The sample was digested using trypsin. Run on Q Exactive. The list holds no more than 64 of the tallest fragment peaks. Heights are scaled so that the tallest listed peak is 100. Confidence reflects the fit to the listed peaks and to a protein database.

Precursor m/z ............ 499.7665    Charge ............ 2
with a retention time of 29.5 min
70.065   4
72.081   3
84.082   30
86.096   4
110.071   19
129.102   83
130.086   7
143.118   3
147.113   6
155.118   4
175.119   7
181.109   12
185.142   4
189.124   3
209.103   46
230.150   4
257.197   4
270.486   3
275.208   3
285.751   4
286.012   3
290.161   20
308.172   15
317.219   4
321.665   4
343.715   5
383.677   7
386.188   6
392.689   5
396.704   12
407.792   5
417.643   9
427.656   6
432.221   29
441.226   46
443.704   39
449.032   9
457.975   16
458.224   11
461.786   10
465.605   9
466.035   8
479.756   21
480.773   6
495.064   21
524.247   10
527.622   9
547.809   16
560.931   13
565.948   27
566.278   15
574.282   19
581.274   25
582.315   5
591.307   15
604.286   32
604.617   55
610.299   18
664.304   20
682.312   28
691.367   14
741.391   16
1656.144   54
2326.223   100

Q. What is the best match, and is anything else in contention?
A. HAVSEGTKAV, very high, 99%

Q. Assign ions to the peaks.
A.
  189.124 y2 +AV
  317.219 y3 +K
  691.367 y7
  209.103 b2 +HA
  308.172 b3 +V
  524.247 b5 +SE
  581.274 b6 +G
  682.312 b7 +T
  441.226 b9++ +KA
  290.161 b3-H2O
  664.304 b7-H2O
  396.704 b8-H2O++
  432.221 b9-H2O++
  181.109 a2
  72.081 immonium V
  84.082 immonium K-NH3
  110.071 immonium H

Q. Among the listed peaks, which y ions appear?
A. y2, y3 and y7.

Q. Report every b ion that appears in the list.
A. b2, b3, b5, b6, b7 and b9.

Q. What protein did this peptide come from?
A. H2B.U histone 2 (H2bu2, Q9D2U9), residues 110 to 119; number of other genes with the same peptide: 14.